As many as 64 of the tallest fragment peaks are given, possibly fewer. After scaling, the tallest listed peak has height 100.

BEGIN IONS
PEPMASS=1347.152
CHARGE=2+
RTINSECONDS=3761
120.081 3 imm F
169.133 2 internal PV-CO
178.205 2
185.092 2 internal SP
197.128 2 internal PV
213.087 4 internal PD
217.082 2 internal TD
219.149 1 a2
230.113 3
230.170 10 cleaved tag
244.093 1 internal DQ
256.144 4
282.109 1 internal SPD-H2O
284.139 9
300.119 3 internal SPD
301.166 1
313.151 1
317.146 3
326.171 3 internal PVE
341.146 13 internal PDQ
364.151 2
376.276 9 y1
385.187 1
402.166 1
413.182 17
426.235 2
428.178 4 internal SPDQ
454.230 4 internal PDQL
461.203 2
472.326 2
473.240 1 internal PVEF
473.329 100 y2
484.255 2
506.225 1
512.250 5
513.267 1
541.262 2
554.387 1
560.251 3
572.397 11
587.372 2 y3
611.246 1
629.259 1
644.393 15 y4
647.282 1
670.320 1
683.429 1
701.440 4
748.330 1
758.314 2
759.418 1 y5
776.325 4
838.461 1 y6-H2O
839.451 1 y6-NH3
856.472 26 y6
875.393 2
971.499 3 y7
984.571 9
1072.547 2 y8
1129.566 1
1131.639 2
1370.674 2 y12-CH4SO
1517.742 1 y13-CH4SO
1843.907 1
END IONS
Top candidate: FVSPDQLPVEFGGTM(ox)TDPDGNPK(tmt)
Match confidence: very likely
Elemental formula: C116[13C]4H182N27[15N]O40S
Calculated monoisotopic mass: 2692.2893 Da
Bonds covered: 8 of 22
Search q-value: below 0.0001
Source protein: SEC14-like protein 4 (Sec14l4, Q8R0F9)
Residues: 231-253
Observed mass: 2692.289 Da

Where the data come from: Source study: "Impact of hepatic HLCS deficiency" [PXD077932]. Species: Mus musculus. Experimental condition: run type: fraction series; material: liver; genotype: Hlcs floxed; time: 24 h fasted; tmt mix: eGFP-injected control and iCre-injected Hlcs liver knockout; fraction: 15. Enzyme used for proteolysis: trypsin. Instrument and fragmentation method: Orbitrap Fusion Lumos, HCD.